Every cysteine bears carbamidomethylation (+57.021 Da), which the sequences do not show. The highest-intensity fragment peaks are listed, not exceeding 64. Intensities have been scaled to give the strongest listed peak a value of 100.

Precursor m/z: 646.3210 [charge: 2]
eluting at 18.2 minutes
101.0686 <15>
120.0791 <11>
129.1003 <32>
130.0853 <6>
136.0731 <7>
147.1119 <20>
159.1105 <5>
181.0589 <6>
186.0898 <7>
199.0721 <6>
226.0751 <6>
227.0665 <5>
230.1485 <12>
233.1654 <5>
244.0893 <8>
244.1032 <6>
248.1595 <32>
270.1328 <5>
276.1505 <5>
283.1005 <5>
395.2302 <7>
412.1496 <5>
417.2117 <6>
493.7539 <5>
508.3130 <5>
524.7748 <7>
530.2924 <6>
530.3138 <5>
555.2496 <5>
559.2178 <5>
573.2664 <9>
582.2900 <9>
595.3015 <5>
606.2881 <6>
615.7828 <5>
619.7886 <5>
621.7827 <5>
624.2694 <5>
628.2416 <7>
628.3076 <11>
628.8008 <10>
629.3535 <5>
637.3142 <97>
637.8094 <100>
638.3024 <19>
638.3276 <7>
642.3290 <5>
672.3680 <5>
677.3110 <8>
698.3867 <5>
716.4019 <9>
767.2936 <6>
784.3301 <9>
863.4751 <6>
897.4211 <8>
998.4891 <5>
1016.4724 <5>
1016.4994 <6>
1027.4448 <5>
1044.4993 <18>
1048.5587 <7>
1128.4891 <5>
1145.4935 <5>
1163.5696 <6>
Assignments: no assignments
Candidate: unknown
Observed mass: 1290.627 Da

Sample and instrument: Material from Homo sapiens was analysed. Recorded for this sample: strain: SH-SY5Y; material: culture medium (secretome); differentiation: retinoic acid and BDNF; dose: 100 µg/mL; medium: DMEM with 10% FBS; method: nanoLC ZenoTOF 7600 DDA. The protein sample was treated with trypsin for digestion. Acquired with HCD fragmentation.